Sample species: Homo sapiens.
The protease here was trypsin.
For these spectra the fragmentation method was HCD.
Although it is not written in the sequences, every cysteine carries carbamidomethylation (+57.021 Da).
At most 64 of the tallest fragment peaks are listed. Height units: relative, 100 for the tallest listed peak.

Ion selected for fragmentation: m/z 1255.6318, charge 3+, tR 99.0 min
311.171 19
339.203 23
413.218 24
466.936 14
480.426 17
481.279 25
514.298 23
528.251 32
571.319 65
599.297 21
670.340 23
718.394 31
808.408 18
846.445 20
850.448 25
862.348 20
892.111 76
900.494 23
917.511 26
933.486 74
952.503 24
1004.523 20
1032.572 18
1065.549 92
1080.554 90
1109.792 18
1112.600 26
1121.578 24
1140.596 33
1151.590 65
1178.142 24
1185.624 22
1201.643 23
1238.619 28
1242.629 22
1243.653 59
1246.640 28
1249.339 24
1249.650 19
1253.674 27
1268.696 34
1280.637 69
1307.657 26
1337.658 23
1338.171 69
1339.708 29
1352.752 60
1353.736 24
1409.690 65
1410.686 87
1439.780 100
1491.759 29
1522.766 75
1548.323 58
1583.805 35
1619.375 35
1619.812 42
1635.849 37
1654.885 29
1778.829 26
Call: FATHAAALSVRNLSPYVSN[Deamidated]ELLEEAFSQFGPIER, very likely / FATHAAALSVRN[Deamidated]LSPYVSNELLEEAFSQFGPIER, long shot
Positional isomers that this scan does not fully resolve.
PTMs: deamidation on N19; Elemental formula: C170H258N44O53; Precursor error: -2.9 ppm; Explained intensity: 56%; Observed mass: 3763.874 Da
Fragment matches (first sequence): 514.298 y4, 528.251 b5, 571.319 y5, 599.297 b6, 670.340 b7, 718.394 y6, 846.445 y7, 850.448 b16(2+), 933.486 y8, 1065.549 b20(2+), 1080.554 y9, 1151.590 y10, 1249.650 precursor-H2O(3+), 1280.637 y11, 1307.657 b24(2+), 1352.752 b13, 1409.690 y12, 1410.686 y12 13C, 1439.780 b14, 1491.759 y26(2+), 1522.766 y13, 1548.323 y27(2+), 1583.805 y28(2+), 1635.849 y14, 1654.885 y30(2+)